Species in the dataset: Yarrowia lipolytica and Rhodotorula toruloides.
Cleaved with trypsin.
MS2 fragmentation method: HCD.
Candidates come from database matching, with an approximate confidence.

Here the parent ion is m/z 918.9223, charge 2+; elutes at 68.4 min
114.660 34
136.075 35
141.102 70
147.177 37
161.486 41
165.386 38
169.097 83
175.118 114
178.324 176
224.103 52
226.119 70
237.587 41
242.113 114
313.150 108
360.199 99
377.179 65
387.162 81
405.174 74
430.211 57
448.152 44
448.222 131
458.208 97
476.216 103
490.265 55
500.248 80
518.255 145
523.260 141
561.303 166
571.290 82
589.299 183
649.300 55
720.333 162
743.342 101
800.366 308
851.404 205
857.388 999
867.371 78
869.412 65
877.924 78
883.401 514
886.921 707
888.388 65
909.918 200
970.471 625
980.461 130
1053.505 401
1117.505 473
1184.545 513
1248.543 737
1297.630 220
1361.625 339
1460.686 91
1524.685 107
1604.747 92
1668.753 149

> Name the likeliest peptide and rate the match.
1. APGSYLMM(ox)LGGGYYGQR | 0.99

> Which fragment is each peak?
immonium Y (136.075); a2 (141.102); b2 (169.097); y1 (175.118); int PGS-18 (224.103); b3 (226.119); int PGS (242.113); b4 (313.150); y3 (360.199); int PGSY (405.174); b5-18 (458.208); b5 (476.216); y4 (523.260); a6 (561.303); b6-18 (571.290); b6 (589.299); int PGSYLM (649.300); b7 (720.333); y6 (743.342); y7 (800.366); y16-64^2+ (851.404); y8 (857.388); b8 (867.371); y16^2+ (883.401); parent-64^2+ (886.921); parent-18^2+ (909.918); y9 (970.471); b9 (980.461); y10-64 (1053.505); y10 (1117.505); y11-64 (1184.545); y11 (1248.543); y12-64 (1297.630); y12 (1361.625); y13-64 (1460.686); y13 (1524.685); y15-64 (1604.747); y15 (1668.753)

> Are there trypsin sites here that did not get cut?
No, none.